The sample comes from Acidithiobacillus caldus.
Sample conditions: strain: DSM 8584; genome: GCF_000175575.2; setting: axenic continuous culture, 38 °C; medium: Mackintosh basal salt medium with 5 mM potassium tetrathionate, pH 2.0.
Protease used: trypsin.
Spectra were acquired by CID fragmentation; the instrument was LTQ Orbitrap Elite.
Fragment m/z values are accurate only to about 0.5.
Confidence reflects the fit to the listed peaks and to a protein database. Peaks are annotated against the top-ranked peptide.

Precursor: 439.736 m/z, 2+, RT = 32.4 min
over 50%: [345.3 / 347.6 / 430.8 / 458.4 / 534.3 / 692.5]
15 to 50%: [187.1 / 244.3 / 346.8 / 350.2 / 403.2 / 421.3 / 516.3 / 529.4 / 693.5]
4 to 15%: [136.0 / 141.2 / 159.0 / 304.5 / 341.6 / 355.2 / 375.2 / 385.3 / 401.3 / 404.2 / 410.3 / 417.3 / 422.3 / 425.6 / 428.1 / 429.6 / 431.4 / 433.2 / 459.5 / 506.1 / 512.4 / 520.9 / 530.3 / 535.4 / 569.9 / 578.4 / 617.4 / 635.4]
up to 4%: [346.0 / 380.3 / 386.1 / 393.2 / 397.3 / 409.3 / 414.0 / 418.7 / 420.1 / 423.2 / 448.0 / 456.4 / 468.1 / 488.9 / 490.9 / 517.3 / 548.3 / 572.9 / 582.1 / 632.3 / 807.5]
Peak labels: 244.3: y2 +PK | 345.3: y3 +T | 458.4: y4 +L | 529.4: y5 +A | 692.5: y6 +Y | 346.8: y6++ | 807.5: y7 +D | 187.1: b2 +AD | 350.2: b3 +Y | 421.3: b4 +A | 534.3: b5 +L | 635.4: b6 +T | 512.4: y5-NH3 | 403.2: b4-H2O | 516.3: b5-H2O | 617.4: b6-H2O | 430.8: prec-H2O++ | 404.2: b4-H2O M+1 | 459.5: y4 M+1 | 517.3: b5-H2O M+1 | 530.3: y5 M+1 | 535.4: b5 M+1 | 693.5: y6 M+1
Match: ADYALTPK - 99%
Elemental formula: C40H63N9O13
Calculated mass: 877.4545 Da
Explained intensity: 72%
Backbone bonds with an ion: 6 of 7
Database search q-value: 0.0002
Order not fixed by the main ion series: P7-K8